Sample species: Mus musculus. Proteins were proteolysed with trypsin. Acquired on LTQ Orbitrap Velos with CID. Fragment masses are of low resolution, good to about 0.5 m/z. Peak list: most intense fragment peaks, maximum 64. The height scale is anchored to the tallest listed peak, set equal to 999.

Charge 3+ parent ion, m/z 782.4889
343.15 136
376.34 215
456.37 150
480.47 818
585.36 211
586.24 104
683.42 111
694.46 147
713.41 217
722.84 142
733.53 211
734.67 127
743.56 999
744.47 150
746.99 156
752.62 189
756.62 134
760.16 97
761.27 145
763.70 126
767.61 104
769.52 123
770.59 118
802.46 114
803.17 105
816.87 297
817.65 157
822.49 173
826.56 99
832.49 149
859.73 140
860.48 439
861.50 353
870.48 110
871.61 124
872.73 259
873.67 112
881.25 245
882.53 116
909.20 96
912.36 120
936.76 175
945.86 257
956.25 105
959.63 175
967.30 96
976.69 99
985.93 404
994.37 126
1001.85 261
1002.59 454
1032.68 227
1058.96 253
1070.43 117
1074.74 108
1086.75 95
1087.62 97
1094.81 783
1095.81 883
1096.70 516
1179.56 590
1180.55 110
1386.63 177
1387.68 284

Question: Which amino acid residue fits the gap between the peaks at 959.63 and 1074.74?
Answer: The observed gap, 115.11, agrees with the residue mass of aspartate (D), 115.03.

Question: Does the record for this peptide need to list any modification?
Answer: Yes, report a TMT 6/10/11-plex tag on the N-terminus, a TMT 6/10/11-plex tag on K14 and a TMT 6/10/11-plex tag on K15.

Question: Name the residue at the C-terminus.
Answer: Lysine, written K.

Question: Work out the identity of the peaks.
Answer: {"y1 +K(+229.16)": 376.34, "y2 +K(+229.16)": 733.53, "y4 +LL": 959.63, "y4^2": 480.47, "y5 +D": 1074.74, "y10^2": 743.56, "y11^2 +F": 816.87, "y12^2 +Q": 881.25, "y13^2 +E": 945.86, "y14^2 +L": 1002.59, "b1 +(+229.16)-I": 343.15, "b2 +L": 456.37, "b3 +E": 585.36, "b4 +Q": 713.41, "b5 +F": 860.48, "b11": 1386.63, "b14^2 +LLK(+229.16)": 985.93, "b14-18^2": 976.69, "a5": 832.49, "b3 iso1": 586.24, "y2 iso1": 734.67}

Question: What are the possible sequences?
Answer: (+229.16)-ILEQFPGGSIDLLK(+229.16)K(+229.16) (prob. 99%)

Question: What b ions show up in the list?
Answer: b1, b2, b3, b4, b5, b11 and b14.

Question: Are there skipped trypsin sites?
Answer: Yes, 1; the enzyme did not cut after K14.

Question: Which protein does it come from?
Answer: Ethylmalonyl-CoA decarboxylase (Echdc1, Q9D9V3), residues 61 to 75.

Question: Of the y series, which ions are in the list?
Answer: y1, y2, y4, y5, y10, y11, y12, y13 and y14.